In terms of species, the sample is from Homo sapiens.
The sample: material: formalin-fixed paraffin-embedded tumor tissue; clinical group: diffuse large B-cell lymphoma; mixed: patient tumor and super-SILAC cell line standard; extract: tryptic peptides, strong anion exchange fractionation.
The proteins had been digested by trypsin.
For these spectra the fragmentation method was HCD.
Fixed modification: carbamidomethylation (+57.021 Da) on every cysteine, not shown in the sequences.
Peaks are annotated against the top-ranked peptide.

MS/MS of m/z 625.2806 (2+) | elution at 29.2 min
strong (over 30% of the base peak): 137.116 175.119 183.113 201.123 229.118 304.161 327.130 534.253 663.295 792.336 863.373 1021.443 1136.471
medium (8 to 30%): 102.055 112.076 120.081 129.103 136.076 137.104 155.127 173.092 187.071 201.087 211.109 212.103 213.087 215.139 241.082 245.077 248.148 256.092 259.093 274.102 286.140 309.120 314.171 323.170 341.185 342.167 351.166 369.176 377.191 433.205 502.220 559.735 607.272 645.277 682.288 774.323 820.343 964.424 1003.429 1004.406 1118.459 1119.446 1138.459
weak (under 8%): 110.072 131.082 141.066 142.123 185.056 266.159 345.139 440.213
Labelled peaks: 175.119 y1 +R, 304.161 y2 +E, 433.205 y3 +E, 534.253 y4 +T, 663.295 y5 +E, 792.336 y6 +E, 863.373 y7 +A, 964.424 y8 +T, 1021.443 y9 +G, 1136.471 y10 +D, 229.118 b2 +ID, 286.140 b3 +G, 774.323 y6-H2O, 1003.429 y9-H2O, 502.220 y9-H2O++, 1118.459 y10-H2O, 1119.446 y10-NH3, 559.735 y10-H2O++, 211.109 b2-H2O, 369.176 b4-H2O, 440.213 b5-H2O, 201.123 a2, 173.092 TA internal, 201.087 AE internal, 241.082 EE-H2O internal, 256.092 DGT-H2O internal, 259.093 EE internal, 274.102 DGT internal, 345.139 DGTA internal, 102.055 imm(E)
Top candidate: IDGTAEETEER
Assignment confidence: near certain, 99%
Mods: none | Molecular formula: C49H80N14O24 | Calculated monoisotopic mass: 1248.5470 Da | Precursor mass error: -0.3 ppm | Explained intensity: 66% | Backbone bonds with an ion: 10 of 10 | Source protein: Nuclear receptor corepressor 1 (NCOR1, O75376) | Neutral mass: 1248.547 Da | Residues the ladder does not order: none